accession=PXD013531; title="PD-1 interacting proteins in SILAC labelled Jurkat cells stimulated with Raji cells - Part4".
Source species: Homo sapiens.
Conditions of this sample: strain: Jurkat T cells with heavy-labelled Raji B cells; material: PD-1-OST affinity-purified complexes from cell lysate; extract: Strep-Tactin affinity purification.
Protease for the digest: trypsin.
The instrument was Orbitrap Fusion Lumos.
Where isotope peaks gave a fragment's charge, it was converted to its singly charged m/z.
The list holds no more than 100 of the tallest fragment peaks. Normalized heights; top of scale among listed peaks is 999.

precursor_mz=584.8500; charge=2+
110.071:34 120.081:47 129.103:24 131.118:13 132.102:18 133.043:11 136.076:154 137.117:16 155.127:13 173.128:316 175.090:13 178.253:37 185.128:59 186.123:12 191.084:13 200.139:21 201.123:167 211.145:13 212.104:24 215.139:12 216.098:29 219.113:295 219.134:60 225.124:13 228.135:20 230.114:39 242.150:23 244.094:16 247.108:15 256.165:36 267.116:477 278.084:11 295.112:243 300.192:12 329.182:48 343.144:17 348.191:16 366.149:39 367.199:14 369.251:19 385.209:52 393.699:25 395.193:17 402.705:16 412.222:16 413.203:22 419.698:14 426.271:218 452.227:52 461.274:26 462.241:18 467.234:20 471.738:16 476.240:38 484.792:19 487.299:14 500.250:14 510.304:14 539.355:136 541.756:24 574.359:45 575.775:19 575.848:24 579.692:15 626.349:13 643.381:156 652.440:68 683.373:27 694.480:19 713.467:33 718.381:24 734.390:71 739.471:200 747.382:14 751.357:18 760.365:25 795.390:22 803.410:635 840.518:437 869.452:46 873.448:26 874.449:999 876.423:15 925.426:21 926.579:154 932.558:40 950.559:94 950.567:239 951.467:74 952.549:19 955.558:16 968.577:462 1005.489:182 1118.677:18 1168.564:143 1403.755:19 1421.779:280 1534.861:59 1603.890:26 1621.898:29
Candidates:
  TVQTSLLGLAR[Label:13C(6)15N(4)] [99%]
Mods: a heavy SILAC label on R11
Elemental formula: C44[13C]6H91N11[15N]4O16
Error: +0.3 ppm
Bond coverage: 9 of 10
Protein: Neurobeachin-like protein 2 (NBEAL2, Q6ZNJ1)
Protein positions: 1088-1098
Species: Homo sapiens
Neutral mass: 1167.685 Da
Peak identities: y1 185.128 | y2 256.165 | y3 369.251 | y4 426.271 | y5 539.355 | y6 652.440 | y7 739.471 | y8 840.518 | y9 968.577 | y9++ 484.792 | b2 201.123 | b3 329.182 | y9-H2O 950.567 | b4-H2O 412.222 | b4-NH3 413.203 | a2 173.128 | precursor-H2O++ 575.848 | int(GLA) 242.150